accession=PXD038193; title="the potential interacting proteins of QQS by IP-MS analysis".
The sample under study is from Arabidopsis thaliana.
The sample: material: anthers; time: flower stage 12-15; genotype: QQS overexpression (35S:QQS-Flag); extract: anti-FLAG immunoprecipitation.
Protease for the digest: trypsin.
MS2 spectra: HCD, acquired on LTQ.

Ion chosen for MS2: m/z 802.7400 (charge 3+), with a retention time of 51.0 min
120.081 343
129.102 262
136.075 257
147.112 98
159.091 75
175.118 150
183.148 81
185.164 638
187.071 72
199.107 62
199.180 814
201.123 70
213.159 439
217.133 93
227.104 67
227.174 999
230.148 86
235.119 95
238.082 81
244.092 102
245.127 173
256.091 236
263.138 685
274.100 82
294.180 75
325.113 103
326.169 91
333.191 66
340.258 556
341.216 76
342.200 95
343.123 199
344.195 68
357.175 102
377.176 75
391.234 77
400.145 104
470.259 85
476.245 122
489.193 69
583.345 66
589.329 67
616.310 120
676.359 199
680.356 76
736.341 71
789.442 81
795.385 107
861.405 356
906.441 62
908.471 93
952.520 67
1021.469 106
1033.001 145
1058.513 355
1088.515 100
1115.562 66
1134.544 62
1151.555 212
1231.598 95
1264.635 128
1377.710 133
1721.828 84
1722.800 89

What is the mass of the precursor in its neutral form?
2405.198 Da = 3 × (m/z − 1.00728).

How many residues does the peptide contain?
It contains 20 residues.

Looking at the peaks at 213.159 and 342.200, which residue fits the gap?
Gap of 129.041 observed, consistent with residue mass 129.043 for glutamate (E).

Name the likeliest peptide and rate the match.
IVEPFVPHDQEYYLSIVSDR 99%

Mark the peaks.
mz,ion
120.081,F immonium
136.075,Y immonium
175.118,y1
185.164,a2
213.159,b2
326.169,internal VEP
342.200,b3
344.195,internal PFV
377.176,y3
476.245,y4
589.329,y5
676.359,y6
789.442,y7
861.405,y14++
1033.001,y17++
1088.515,y18-H2O++
1115.562,y9

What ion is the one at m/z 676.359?
Ion: y6. m/z: 676.359. Corresponds to the last 6 residues (SIVSDR), charge 1+.

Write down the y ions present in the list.
y1, y3, y4, y5, y6, y7, y9, y14 and y17.